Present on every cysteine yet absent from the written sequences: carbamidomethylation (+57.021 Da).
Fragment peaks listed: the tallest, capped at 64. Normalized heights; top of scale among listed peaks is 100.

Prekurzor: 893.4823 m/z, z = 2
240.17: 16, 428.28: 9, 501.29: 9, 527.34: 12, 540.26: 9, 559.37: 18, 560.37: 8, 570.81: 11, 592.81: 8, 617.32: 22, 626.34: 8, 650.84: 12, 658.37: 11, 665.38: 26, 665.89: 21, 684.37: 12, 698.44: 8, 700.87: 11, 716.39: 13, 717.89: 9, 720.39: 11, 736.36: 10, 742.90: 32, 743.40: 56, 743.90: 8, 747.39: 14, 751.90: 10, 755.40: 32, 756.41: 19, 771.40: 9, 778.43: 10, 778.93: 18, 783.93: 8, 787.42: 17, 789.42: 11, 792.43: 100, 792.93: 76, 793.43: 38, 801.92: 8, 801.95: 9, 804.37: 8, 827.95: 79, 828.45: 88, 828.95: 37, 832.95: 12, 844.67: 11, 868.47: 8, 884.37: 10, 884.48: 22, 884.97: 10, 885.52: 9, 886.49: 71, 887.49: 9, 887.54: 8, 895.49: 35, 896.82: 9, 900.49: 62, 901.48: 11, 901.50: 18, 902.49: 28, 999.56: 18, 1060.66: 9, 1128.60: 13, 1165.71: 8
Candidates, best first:
  ALVKDMELPTEKEVAL (0.99)
Explained intensity: 39% | Cleavages seen: 9 of 15 | Protein match: Microtubule-associated protein 4 (MAP4, P27816) | Species: Homo sapiens | Precursor neutral mass: 1784.950 Da | Termini: one end was not made by the enzyme | Order not fixed by the main ion series: A1-L2, K4-D5, T10-E11, K12-A15
Peaks accounted for: 527.34 [b5]; 559.37 [y5]; 560.37 [y5 iso1]; 658.37 [b6]; 742.90 [b13^2 or y13-H2O^2]; 751.90 [y13^2]; 771.40 [y7-H2O]; 787.42 [b7]; 789.42 [y7]; 792.43 [b14^2 or y14-H2O^2]; 801.92 [y14^2]; 827.95 [b15^2]; 868.47 [y8-H2O]; 884.48 [p-H2O^2]; 886.49 [y8]; 887.49 [y8 iso1]; 900.49 [b8]; 901.48 [b8 iso1]; 999.56 [y9]; 1128.60 [y10]

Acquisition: Sample: Homo sapiens. Conditions of this sample: material: neural retina; clinical group: healthy (no visual impairment). The enzyme used for digestion was chymotrypsin. Source instrument: timsTOF Pro 2. The fragment scans are low resolution (about ±0.5 m/z).